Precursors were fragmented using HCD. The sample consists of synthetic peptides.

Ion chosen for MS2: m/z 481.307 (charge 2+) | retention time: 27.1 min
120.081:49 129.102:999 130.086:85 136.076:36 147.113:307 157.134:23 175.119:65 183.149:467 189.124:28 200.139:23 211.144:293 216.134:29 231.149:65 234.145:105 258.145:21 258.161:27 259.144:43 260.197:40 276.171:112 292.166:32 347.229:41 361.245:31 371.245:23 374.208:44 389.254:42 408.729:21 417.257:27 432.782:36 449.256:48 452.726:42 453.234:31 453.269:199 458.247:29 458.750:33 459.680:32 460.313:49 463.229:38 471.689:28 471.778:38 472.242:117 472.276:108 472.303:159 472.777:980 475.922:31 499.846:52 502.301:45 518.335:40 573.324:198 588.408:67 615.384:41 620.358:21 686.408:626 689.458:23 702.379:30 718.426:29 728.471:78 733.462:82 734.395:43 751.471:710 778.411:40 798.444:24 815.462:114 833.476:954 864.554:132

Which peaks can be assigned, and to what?
147.113  y1 +K
234.145  y2 +S
347.229  y3 +I
460.313  y4 +I
588.408  y5 +K
751.471  y6 +Y
864.554  y7 +I
432.782  y7++
211.144  b2 +PI
374.208  b3 +Y
502.301  b4 +K
615.384  b5 +I
728.471  b6 +I
129.102  y1-H2O
130.086  y1-NH3
216.134  y2-H2O
733.462  y6-H2O
183.149  a2
472.303  precursor-H2O++
518.335  int IYKI
136.076  immonium Y

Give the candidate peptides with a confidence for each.
PIYKIISK - secure, 99%

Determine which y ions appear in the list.
y1, y2, y3, y4, y5, y6 and y7.

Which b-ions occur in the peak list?
b2, b3, b4, b5 and b6.